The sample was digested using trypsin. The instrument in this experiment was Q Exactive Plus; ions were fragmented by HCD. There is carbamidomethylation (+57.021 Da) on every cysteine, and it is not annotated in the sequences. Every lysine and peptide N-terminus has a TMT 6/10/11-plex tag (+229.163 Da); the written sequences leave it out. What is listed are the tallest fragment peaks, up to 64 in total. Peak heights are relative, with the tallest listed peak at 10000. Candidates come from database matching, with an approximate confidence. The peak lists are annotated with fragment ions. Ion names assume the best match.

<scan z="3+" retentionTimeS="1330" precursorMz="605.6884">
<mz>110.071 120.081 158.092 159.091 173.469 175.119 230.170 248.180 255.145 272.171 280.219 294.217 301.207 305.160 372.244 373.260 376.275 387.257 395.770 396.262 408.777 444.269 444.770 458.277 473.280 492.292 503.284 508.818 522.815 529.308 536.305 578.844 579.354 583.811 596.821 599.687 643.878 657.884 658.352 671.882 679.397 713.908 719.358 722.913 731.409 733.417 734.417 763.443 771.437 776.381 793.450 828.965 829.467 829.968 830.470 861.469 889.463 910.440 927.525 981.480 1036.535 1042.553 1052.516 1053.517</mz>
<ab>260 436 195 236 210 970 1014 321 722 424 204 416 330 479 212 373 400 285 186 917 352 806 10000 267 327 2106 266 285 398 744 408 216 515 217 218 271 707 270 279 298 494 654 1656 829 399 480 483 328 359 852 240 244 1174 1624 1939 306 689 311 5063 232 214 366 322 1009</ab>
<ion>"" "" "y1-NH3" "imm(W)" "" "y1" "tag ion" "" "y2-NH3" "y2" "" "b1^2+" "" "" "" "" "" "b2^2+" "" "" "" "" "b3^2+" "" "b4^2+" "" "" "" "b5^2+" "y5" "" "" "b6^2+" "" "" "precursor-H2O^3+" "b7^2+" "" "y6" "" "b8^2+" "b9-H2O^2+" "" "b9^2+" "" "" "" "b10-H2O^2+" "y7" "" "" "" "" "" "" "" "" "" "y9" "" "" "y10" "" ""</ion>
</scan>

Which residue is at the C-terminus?
The residue is arginine (R).

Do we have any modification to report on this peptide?
Yes: deamidation on N3.

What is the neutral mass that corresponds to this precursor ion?
1814.043 Da; that is (m/z − 1.00728) times 3.

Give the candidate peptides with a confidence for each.
KWN(deam)GVLEASVPR
Conf.: 0.99
Other candidates: none